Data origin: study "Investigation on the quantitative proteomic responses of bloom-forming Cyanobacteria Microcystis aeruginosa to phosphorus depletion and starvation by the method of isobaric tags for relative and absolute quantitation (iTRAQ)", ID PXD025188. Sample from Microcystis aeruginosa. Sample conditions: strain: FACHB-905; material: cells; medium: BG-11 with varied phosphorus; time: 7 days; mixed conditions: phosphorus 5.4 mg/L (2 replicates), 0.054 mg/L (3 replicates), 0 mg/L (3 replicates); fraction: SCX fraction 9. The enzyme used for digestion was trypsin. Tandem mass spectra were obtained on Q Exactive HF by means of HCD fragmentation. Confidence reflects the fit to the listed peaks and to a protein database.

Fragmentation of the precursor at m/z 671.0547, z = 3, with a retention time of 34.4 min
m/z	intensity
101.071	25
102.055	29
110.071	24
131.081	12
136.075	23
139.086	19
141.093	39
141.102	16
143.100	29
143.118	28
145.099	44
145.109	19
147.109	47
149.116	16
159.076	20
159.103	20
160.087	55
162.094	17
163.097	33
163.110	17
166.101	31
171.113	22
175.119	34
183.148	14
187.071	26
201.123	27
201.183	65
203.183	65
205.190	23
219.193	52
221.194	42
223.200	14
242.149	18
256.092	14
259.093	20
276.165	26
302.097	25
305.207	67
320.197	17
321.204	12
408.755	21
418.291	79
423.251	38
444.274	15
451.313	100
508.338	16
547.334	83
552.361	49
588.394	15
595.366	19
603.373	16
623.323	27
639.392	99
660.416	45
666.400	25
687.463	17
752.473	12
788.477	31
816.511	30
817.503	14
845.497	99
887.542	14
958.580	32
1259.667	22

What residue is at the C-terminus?
K (lysine).

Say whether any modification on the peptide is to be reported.
Yes, modified as follows: an iTRAQ 8-plex tag on the N-terminus and an iTRAQ 8-plex tag on K13.

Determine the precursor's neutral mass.
The calculation (m/z − 1.00728) × 3 returns 2010.142 Da.

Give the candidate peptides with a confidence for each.
(itraq8)-LEIQGIADDISTK(itraq8)
P(correct): 99%

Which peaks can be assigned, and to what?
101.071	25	imm. Q
102.055	29	imm. E
110.071	24	none
131.081	12	none
136.075	23	none
139.086	19	none
141.093	39	none
141.102	16	none
143.100	29	none
143.118	28	none
145.099	44	none
145.109	19	none
147.109	47	none
149.116	16	none
159.076	20	none
159.103	20	none
160.087	55	none
162.094	17	none
163.097	33	none
163.110	17	none
166.101	31	none
171.113	22	none
175.119	34	none
183.148	14	none
187.071	26	none
201.123	27	none
201.183	65	none
203.183	65	none
205.190	23	none
219.193	52	none
221.194	42	none
223.200	14	none
242.149	18	internal-GIA
256.092	14	none
259.093	20	none
276.165	26	none
302.097	25	internal-ADD
305.207	67	none
320.197	17	y3++
321.204	12	none
408.755	21	none
418.291	79	b1
423.251	38	none
444.274	15	none
451.313	100	y1
508.338	16	none
547.334	83	b2
552.361	49	y2
588.394	15	none
595.366	19	none
603.373	16	none
623.323	27	none
639.392	99	y3
660.416	45	b3
666.400	25	none
687.463	17	none
752.473	12	y4
788.477	31	b4
816.511	30	none
817.503	14	a5
845.497	99	b5
887.542	14	none
958.580	32	b6
1259.667	22	b9

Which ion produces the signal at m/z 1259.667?
m/z: 1259.667 | Ion: b9 | Description: the first 9 residues (LEIQGIADD), charge 1+

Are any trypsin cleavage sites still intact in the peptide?
None present.

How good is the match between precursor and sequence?
Theoretical m/z = 671.0559, thus error = -1.8 ppm.

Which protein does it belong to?
Cytochrome b6 (petB, B0JM94), residues 19 to 31.